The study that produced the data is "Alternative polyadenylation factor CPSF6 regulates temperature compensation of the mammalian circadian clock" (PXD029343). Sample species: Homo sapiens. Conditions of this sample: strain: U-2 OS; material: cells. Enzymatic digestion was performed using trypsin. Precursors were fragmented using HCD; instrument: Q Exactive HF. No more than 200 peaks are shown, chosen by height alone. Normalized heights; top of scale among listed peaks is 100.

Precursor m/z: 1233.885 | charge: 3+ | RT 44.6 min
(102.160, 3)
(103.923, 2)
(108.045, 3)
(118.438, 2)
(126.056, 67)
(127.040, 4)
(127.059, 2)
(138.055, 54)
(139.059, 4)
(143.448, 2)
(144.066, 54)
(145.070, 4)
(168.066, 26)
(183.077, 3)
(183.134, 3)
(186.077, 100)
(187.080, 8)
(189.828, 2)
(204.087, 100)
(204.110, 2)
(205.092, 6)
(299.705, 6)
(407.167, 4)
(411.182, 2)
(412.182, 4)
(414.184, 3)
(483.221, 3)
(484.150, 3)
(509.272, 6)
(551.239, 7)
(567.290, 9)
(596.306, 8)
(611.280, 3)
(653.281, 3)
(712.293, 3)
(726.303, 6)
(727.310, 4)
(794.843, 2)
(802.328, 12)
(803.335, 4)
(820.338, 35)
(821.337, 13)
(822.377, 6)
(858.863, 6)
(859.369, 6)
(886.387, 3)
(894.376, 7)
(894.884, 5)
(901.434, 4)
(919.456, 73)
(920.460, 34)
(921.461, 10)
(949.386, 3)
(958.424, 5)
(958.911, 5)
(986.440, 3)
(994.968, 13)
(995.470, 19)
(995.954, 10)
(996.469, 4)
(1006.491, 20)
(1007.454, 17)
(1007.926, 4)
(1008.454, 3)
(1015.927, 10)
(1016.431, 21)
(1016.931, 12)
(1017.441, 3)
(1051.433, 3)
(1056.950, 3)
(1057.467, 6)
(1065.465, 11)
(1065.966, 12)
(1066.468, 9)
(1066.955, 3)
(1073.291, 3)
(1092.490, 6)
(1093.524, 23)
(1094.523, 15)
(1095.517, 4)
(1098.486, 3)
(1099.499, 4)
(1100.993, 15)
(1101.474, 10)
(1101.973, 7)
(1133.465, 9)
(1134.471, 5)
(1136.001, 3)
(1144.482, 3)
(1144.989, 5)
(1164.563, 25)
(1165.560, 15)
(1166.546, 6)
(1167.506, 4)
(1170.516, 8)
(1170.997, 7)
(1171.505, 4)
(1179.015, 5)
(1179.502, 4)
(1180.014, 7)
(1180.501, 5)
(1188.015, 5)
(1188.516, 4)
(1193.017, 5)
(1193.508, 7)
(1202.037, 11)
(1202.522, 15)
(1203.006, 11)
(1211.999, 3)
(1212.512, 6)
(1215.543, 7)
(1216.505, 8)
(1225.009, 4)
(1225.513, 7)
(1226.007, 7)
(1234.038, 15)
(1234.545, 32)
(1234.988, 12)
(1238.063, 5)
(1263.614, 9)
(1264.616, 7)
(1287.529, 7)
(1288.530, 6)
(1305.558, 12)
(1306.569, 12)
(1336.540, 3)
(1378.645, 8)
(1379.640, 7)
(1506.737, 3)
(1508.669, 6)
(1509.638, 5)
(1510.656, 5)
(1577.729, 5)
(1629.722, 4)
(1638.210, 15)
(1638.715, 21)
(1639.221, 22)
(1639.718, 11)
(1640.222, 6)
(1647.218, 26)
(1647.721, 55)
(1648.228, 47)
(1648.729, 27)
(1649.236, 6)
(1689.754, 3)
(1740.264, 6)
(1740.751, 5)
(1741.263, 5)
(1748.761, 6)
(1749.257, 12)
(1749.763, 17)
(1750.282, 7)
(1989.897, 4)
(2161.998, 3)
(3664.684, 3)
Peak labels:
  509.27 y4
  596.31 y5 +S
  919.46 y8 +PPE
  1006.49 y9 +S
  1093.52 y10 +S
  1164.56 y11 +A
  1263.61 y12 +V
  1378.65 y13 +D
  1506.74 y14 +Q
  1577.73 y15 +A
  994.97 y19(2+)
  414.18 b3 +EFH
  551.24 b4 +H
  820.34 b7 +GPD
  1133.47 b10 +PTD
  1305.56 b12 +TA
  653.28 b12(2+)
  858.86 b16(2+)
  894.38 b17(2+) +A
  958.42 b18(2+) +Q
  1015.93 b19(2+) +D
  1065.47 b20(2+) +V
  1100.99 b21(2+) +A
  1144.48 b22(2+) +S
  1188.02 b23(2+) +S
  901.43 y8-18
  986.44 y19-17(2+)
  802.33 b7-18
  1216.51 b11-18
  1287.53 b12-18
  1056.95 b20-17(2+)
  1136.00 b22-17(2+)
  1179.02 b23-18(2+)
  1179.50 b23-17(2+)
  138.06 ox HexNAc fragment
  144.07 ox HexNAc fragment
  168.07 ox HexNAc-2H2O
  186.08 ox HexNAc-H2O
  204.09 ox HexNAc
  1098.49 Y0(3+)
  1647.22 Y0(2+)
  1748.76 Y1(2+)
  407.17 int(HGPD)
  412.18 int(PGEQ)
  483.22 int(PGEQA)
  611.28 int(PGEQAQ)
  139.06 ox HexNAc fragment isotope
  145.07 ox HexNAc fragment isotope
  187.08 ox HexNAc-H2O isotope
  205.09 ox HexNAc isotope
  803.34 b7-18 isotope
  821.34 b7 isotope
  859.37 b16(2+) isotope
  894.88 b17(2+) isotope
  920.46 y8 isotope
  921.46 y8 2nd isotope
  995.47 y19(2+) isotope
  1016.43 b19(2+) isotope
  1016.93 b19(2+) 2nd isotope
  1017.44 b19(2+) 3rd isotope
  1065.97 b20(2+) isotope
  1066.47 b20(2+) 2nd isotope
  1094.52 y10 isotope
  1095.52 y10 2nd isotope
  1134.47 b10 isotope
  1144.99 b22(2+) isotope
  1165.56 y11 isotope
  1180.01 b23-17(2+) isotope
  1188.52 b23(2+) isotope
  1264.62 y12 isotope
  1288.53 b12-18 isotope
  1306.57 b12 isotope
  1379.64 y13 isotope
  1647.72 Y0(2+) isotope
  1648.23 Y0(2+) 2nd isotope
  1648.73 Y0(2+) 3rd isotope
  1749.26 Y1(2+) isotope
  1749.76 Y1(2+) 2nd isotope
Ranked matches:
- EFHHGPDPTDTAPGEQAQDVASSPPESSFQK with O-linked sugar of composition HexNAc2 (+406.159 Da) (unlocalised) - 0.90
Observed mass: 3698.633 Da